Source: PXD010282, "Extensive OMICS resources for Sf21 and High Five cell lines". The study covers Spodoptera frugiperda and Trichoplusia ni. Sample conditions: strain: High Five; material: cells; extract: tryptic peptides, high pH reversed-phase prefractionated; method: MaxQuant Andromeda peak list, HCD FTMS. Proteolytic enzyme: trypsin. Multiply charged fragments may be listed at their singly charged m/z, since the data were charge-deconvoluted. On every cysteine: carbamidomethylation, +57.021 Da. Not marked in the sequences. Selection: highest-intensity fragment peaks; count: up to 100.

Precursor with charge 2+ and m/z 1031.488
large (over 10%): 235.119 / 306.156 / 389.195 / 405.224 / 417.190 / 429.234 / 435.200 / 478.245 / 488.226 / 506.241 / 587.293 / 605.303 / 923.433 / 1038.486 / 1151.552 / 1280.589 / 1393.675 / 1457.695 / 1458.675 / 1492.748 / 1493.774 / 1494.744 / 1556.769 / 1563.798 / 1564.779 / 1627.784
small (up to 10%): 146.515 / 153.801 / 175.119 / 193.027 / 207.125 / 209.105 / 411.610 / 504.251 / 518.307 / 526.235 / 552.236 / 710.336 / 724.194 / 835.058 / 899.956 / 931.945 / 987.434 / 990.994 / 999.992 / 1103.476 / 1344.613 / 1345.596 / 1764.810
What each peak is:
1393.675	y12-CH4SO
1280.589	y11-CH4SO
1492.748	y13-CH4SO
1457.695	y12
506.241	b5
306.156	int. APH
417.190	b4-H2O
488.226	b5-H2O
1151.552	y10-CH4SO
435.200	b4
587.293	b6-H2O
1627.784	y14
605.303	b6
478.245	a5
405.224	int. PHAV
1556.769	y13
1344.613	y11
1764.810	y15
710.336	y6
987.434	y8
518.307	int. PHAVI
175.119	y1
Proposed sequence: EAPHAVIELDNYGM(ox)PFSR - fairly confident, 90%
Modified residues: oxidation on M14
Elemental formula: C91H136N24O29S
Theoretical neutral mass: 2060.9626 Da
Intensity explained: 54%
Cleavages seen: 8 of 17
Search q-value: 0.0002
Precursor neutral mass: 2060.961 Da
Order taken from the database: E1-P3, E8-D10, N11-Y12, G13-S17